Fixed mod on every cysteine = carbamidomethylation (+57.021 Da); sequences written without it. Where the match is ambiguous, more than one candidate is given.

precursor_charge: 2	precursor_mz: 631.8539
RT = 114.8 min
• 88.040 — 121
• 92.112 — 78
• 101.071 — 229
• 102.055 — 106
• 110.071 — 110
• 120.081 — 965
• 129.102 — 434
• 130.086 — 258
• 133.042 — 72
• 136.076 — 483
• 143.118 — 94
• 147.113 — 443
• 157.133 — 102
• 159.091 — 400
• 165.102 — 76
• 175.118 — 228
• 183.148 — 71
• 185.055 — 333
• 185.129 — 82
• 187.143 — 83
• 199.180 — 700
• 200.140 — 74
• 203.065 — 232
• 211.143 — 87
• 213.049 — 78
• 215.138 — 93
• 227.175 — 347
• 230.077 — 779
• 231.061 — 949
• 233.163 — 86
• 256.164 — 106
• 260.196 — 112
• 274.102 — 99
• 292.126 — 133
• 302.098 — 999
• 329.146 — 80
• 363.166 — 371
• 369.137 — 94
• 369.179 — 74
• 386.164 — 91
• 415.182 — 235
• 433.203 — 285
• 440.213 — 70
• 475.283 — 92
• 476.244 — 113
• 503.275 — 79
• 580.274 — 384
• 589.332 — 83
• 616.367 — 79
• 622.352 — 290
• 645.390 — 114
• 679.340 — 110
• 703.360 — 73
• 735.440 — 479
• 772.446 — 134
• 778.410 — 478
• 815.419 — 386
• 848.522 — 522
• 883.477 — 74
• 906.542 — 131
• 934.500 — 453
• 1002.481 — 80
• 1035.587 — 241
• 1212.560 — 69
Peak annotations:
147.113 y1 +K
260.196 y2 +I
622.352 y5 +YQA
735.440 y6 +L
848.522 y7 +L
231.061 b2 +DD
302.098 b3 +A
415.182 b4 +L
129.102 y1-H2O
130.086 y1-NH3
213.049 b2-H2O
88.040 a1
203.065 a2
274.102 a3
363.166 internal YQA
101.071 imm(Q)
136.076 imm(Y)
Potential peptides:
1) DDALLLYQAIK: 99%
Mods: none | Molecular formula: C58H95N13O18 | Monoisotopic mass: 1261.6918 Da | Cleavages seen: 7 of 10 | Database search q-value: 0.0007 | Taxon: Mytilus edulis

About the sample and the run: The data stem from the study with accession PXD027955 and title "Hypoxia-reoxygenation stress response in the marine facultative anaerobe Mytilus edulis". The material is from Mytilus edulis. Experimental condition: material: digestive gland mitochondria; extract: phosphoprotein enrichment; treatment: hypoxia-reoxygenation (10 min anoxia, 15 min reoxygenation). Digestion enzyme: trypsin. Mass spectrometer: Q Exactive.